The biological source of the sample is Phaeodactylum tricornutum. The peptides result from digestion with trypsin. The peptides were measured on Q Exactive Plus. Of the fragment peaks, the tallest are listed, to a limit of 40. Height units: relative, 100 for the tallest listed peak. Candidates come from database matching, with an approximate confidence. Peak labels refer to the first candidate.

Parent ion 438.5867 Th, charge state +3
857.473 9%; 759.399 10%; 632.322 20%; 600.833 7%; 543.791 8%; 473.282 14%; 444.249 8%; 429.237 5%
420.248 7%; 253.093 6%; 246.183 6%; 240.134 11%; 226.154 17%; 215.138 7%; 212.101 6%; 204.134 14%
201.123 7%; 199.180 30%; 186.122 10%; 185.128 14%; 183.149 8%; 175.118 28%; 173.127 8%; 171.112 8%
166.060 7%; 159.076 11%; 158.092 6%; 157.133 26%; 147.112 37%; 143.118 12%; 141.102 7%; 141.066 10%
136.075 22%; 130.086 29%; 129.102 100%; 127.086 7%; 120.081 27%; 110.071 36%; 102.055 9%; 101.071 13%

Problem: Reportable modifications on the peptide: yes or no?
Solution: Nope.

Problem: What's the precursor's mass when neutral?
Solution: Subtract 1.00728 from the m/z and multiply the result by 3: 1312.738 Da.

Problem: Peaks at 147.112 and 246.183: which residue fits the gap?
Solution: Spacing 99.071 -> valine (V), residue mass 99.068.

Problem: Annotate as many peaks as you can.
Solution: 147.112: y1, 246.183: y2, 759.399: y8, 444.249: y9++, 600.833: y12++, 185.128: b2, 129.102: y1-H2O, 130.086: y1-NH3, 157.133: a2, 101.071: immonium Q, 102.055: immonium E

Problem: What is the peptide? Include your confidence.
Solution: IALEKGDAQAAVK (99%)

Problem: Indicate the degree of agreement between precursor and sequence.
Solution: +2.4 ppm, based on a calculated m/z of 438.5856.